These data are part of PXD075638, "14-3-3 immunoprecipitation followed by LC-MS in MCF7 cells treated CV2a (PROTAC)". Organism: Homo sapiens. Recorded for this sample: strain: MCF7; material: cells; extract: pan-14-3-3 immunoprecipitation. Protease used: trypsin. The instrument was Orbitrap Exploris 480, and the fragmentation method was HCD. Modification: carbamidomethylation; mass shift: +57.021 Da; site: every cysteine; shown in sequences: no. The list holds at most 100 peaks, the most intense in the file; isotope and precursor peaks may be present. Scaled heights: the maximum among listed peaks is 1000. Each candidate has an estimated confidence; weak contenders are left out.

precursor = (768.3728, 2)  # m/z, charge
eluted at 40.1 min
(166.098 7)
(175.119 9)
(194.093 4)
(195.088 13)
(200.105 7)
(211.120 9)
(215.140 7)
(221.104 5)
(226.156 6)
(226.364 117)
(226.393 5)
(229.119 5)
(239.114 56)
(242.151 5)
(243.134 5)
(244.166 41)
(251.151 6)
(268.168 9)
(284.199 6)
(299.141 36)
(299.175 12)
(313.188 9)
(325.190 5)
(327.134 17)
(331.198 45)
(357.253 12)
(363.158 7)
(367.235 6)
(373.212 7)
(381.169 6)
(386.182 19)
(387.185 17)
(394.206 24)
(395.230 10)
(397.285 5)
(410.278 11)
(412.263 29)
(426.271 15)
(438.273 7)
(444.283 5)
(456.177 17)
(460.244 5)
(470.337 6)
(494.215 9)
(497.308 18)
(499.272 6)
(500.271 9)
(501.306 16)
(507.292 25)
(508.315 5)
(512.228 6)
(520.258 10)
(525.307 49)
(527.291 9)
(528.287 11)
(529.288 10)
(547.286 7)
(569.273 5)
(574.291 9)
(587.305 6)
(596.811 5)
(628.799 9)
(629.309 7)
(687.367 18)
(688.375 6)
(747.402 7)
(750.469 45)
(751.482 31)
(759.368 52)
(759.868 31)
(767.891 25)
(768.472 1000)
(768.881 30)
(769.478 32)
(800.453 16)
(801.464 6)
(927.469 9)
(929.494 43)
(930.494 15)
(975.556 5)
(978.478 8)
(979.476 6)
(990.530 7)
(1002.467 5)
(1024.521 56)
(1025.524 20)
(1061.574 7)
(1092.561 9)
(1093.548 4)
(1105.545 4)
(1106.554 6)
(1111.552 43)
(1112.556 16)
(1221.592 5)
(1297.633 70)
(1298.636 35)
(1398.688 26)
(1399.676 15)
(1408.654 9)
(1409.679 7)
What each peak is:
- 175.119: y1
- 927.469: y8
- 1024.521: y9
- 1111.552: y10
- 1297.633: y11
- 1398.688: y12
- 239.114: b2
- 512.228: b4
- 978.478: b9
- 1093.548: y10-H2O
- 221.104: b2-H2O
- 494.215: b4-H2O
- 211.120: a2
- 759.368: precursor-H2O++
- 242.151: internal GAL
- 313.188: internal ALQ
- 759.868: precursor-H2O++ 13C
- 979.476: b9 13C
- 1025.524: y9 13C
- 1112.556: y10 13C
- 1298.636: y11 13C
Plausible peptides:
- HTWSPGALQYYGR: 99%
Theoretical neutral mass: 1534.7317 Da
Mass error: -0.4 ppm
Share of listed intensity explained: 19%
Backbone bonds with an ion: 7 of 12
Residues the ladder does not order: G6-Q9, Y10-G12